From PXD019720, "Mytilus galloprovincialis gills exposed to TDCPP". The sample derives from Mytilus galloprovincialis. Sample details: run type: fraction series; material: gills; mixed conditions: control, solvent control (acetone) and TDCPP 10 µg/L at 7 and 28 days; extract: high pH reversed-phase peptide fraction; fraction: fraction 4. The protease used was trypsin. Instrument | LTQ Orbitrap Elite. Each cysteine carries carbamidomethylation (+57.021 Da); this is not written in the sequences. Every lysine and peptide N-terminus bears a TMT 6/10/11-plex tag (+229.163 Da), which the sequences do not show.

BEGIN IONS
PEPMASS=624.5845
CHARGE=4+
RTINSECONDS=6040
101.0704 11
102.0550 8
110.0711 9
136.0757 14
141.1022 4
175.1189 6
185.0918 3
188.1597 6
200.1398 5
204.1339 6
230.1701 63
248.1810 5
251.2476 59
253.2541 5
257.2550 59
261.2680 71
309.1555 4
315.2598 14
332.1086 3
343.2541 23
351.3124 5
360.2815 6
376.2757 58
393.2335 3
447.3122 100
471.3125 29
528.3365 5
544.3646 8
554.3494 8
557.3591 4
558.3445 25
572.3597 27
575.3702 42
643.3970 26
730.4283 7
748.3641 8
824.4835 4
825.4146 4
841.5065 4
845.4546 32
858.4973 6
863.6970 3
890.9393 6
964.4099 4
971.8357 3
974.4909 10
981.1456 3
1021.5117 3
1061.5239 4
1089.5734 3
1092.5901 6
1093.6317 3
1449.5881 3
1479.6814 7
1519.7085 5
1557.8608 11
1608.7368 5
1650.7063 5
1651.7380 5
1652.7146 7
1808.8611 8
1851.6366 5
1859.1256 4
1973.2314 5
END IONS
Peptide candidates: {"LQTASDESYRDPTNLQAK": "99%"}
Elemental formula: C101[13C]8H177N27[15N]2O37
Matched intensity: 58%
Measured neutral mass: 2494.309 Da
Order not shown by the fragments: Y9-D11, P12-L15
Annotation: 376.28 -> y1 | 447.31 -> y2 | 575.37 -> y3 | 343.25 -> b1 | 471.31 -> b2 | 572.36 -> b3 | 643.40 -> b4 | 730.43 -> b5 | 845.45 -> b6 | 974.49 -> b7 | 1061.52 -> b8 | 748.36 -> b11^2+ | 557.36 -> y3-H2O | 558.34 -> y3-NH3 | 554.35 -> b3-H2O | 315.26 -> a1 | 544.36 -> a3 | 332.11 -> internal SDE | 101.07 -> imm. Q | 102.06 -> imm. E | 136.08 -> imm. Y | 230.17 -> tag ion